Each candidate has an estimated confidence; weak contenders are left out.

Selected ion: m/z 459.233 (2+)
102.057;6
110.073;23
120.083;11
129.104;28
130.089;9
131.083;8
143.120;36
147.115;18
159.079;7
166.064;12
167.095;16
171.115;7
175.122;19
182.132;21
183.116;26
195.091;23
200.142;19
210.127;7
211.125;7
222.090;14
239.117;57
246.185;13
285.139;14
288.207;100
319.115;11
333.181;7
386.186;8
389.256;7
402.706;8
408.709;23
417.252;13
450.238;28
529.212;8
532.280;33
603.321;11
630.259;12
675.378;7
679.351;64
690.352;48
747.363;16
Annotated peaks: imm(E) 102.057, imm(H) 110.073, imm(F) 120.083, y1 175.122, a2 211.125, b2 239.117, internal-HF 285.139, y2 288.207, b3 386.186, y6 2+ 408.709, internal-HFED 529.212, y4 532.280, b5 630.259, y5 679.351
Possible identities:
1. THFEDLR 0.99
From protein: DNA topoisomerase 4 subunit A (parC, A0AAW8RC34) | Protein's organism: Carnobacterium divergens | Observed mass: 916.451 Da

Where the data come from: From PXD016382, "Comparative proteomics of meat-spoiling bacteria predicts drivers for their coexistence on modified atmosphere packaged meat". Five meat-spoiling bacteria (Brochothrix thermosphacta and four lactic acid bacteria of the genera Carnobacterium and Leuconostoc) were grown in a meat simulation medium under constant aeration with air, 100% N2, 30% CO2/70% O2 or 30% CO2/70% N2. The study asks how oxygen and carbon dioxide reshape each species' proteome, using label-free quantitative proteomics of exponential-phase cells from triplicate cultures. Sample details: material: bacterial cells; medium: meat simulation medium; time: exponential growth phase. Digestion protease: trypsin. Precursors were fragmented using HCD; instrument: Q Exactive HF-X.